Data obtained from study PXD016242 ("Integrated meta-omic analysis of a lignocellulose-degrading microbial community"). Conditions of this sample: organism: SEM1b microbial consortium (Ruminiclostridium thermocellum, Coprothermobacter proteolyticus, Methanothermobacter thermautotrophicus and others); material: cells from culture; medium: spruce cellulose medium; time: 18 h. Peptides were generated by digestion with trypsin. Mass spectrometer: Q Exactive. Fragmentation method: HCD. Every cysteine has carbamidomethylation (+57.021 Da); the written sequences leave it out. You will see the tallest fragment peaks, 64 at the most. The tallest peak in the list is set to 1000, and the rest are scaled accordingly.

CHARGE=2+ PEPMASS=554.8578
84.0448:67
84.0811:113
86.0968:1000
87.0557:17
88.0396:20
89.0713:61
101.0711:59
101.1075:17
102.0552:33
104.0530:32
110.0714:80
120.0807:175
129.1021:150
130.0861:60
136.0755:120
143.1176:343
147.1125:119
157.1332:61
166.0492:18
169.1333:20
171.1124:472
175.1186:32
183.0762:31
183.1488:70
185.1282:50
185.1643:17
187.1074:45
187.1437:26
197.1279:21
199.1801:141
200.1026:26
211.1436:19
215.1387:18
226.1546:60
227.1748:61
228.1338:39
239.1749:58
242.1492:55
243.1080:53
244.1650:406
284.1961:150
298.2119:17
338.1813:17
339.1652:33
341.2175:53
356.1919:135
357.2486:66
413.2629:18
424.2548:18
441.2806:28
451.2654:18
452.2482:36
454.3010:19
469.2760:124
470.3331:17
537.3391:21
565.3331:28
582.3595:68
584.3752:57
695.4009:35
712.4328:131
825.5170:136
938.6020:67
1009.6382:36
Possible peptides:
1. VALLQNLLPK [99%]
Formula: C52H93N13O13 | Matched intensity: 80% | Organism: Coprothermobacter proteolyticus | Neutral mass: 1107.701 Da | Order not shown by the fragments: none
Interpreted peaks: 84.0448 -> Imm-Q-NH3; 84.0811 -> Imm-K-NH3; 86.0968 -> Imm-L/I; 87.0557 -> Imm-N; 101.0711 -> Imm-Q; 101.1075 -> Imm-K; 129.1021 -> y1-H2O; 130.0861 -> y1-NH3; 143.1176 -> a2; 147.1125 -> y1; 157.1332 -> internal AL-CO; 171.1124 -> b2; 183.1488 -> internal LP-CO; 185.1282 -> internal AL; 199.1801 -> internal LL-CO; 211.1436 -> internal LP; 226.1546 -> y2-H2O; 227.1748 -> internal LL; 228.1338 -> internal NL; 242.1492 -> internal LQ; 243.1080 -> internal QN; 244.1650 -> y2; 284.1961 -> b3; 298.2119 -> internal ALL; 341.2175 -> internal NLL; 356.1919 -> internal LQN; 357.2486 -> y3; 413.2629 -> y7^2+; 469.2760 -> internal LLQN; 470.3331 -> y4; 584.3752 -> y5; 695.4009 -> y6-NH3; 712.4328 -> y6; 825.5170 -> y7; 938.6020 -> y8; 1009.6382 -> y9